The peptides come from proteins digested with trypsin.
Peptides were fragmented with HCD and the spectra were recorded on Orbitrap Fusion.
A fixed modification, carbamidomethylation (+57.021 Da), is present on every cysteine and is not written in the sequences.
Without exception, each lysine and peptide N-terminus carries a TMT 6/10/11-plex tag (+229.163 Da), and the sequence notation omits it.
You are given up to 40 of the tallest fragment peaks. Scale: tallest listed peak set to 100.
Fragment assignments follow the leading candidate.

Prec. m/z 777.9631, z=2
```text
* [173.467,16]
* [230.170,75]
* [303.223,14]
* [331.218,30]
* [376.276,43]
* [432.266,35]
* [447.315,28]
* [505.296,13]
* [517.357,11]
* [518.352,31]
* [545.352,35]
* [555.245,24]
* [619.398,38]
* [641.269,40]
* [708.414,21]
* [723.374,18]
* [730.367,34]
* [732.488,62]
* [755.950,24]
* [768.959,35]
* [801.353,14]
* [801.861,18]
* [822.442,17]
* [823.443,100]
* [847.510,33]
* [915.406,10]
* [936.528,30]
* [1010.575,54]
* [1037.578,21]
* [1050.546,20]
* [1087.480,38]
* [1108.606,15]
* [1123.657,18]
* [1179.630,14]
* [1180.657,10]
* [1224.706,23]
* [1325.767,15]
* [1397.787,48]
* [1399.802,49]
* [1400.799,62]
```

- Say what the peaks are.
  230.170 → intact tag
303.223 → a1
331.218 → b1
376.276 → y1
432.266 → b2
447.315 → y2
517.357 → a3
518.352 → y3
545.352 → b3
619.398 → y4
708.414 → b4
732.488 → y5
768.959 → prec-H2O++
823.443 → b5
847.510 → y6
936.528 → b6
1010.575 → y7
1037.578 → b7
1108.606 → b8
1123.657 → y8
1224.706 → y9

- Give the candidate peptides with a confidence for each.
  #1 TTIYDLTAAK [confident]

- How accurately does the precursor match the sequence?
  The calculated m/z is 777.9608, so the error is +3.0 ppm.

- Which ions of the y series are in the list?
  y1, y2, y3, y4, y5, y6, y7, y8 and y9.

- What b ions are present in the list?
  b1, b2, b3, b4, b5, b6, b7 and b8.